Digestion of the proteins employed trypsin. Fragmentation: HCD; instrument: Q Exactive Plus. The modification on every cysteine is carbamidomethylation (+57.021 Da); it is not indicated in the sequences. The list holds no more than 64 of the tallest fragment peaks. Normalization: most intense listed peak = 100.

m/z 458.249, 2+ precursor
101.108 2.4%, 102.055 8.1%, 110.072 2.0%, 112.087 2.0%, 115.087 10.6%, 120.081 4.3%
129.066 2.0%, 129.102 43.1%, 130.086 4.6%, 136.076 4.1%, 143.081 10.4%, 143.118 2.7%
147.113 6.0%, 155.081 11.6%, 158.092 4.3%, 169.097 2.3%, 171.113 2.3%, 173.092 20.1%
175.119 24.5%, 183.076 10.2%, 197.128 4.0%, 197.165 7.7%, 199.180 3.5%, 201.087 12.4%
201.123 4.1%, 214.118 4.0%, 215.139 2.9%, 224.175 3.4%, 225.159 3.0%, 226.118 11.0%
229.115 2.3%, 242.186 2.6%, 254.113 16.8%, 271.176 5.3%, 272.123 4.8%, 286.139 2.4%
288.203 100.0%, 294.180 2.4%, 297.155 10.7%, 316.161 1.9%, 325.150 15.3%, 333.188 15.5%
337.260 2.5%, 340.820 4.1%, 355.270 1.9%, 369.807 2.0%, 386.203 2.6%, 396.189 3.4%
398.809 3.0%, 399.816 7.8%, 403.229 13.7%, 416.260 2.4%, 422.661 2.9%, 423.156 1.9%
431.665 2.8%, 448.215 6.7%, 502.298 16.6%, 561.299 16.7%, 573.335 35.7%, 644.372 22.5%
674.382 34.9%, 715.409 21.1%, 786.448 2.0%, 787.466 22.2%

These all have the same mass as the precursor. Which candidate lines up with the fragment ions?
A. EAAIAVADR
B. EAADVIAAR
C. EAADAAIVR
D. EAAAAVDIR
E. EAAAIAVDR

Result: D, EAAAAVDIR. b and y ions with a match: 6 for A, 6 for B, 6 for C, 10 for D and 7 for E.

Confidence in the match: 0.99
Peak annotations:
175.119 → y1
288.203 → y2
403.229 → y3
502.298 → y4
573.335 → y5
644.372 → y6
715.409 → y7
786.448 → y8
201.087 → b2
272.123 → b3
158.092 → y1-NH3
271.176 → y2-NH3
386.203 → y3-NH3
183.076 → b2-H2O
254.113 → b3-H2O
325.150 → b4-H2O
396.189 → b5-H2O
102.055 → a1
173.092 → a2
115.087 → AA-CO internal
143.081 → AA internal
143.118 → AV-CO internal
171.113 → AV internal
214.118 → AAA internal
286.139 → AVD internal
112.087 → imm(R-NH3)
Probable co-eluting peptide: KLILDSAR (2+, m/z 458.28): b2 242.186, y3 333.188, b3 355.270, y4 448.215, y5 561.299, y6 674.382, y7 787.466